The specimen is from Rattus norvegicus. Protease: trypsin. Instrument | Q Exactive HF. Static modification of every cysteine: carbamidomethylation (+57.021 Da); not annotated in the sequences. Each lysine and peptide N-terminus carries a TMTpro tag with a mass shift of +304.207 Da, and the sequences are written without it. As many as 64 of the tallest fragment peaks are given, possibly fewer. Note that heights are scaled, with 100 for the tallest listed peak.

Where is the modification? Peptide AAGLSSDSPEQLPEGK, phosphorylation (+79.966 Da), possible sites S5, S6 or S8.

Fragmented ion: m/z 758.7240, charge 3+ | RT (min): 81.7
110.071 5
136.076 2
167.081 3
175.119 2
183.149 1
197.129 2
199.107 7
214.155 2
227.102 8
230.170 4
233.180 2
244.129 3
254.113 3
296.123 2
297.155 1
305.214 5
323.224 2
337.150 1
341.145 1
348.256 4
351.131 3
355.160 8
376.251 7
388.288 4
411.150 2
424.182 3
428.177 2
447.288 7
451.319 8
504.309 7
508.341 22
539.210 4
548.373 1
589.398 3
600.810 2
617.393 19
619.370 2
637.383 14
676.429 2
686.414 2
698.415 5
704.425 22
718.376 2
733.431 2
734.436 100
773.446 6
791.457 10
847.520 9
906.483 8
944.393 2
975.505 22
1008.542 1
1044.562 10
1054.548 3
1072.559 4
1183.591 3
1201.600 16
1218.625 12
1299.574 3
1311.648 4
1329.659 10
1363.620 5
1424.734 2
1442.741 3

Localized to S8: AAGLSSDS[Phospho]PEQLPEGK. Modification at S8 explains b6 at 791.457 and b7 at 906.483; modification at S6 does not. A modification at S8 accounts for b5 at 704.425, b6 at 791.457 and b7 at 906.483, whereas one at S5 does not.

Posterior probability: 99%
Peak identities:
mz,ion
451.319,y1
508.341,y2
637.383,y3
734.436,y4
847.520,y5
376.251,b1
447.288,b2
504.309,b3
617.393,b4
704.425,b5
791.457,b6
906.483,b7
1299.574,b10
619.370,y3-H2O
686.414,b5-H2O
773.446,b6-H2O
975.505,b8-H3PO4
1072.559,b9-H3PO4
1201.600,b10-H3PO4
1329.659,b11-H3PO4
1442.741,b12-H3PO4
348.256,a1
589.398,a4
676.429,a5
199.107,PE-CO internal
227.102,PE internal
337.150,PEQ-H2O internal
355.160,PEQ internal
305.214,tag ion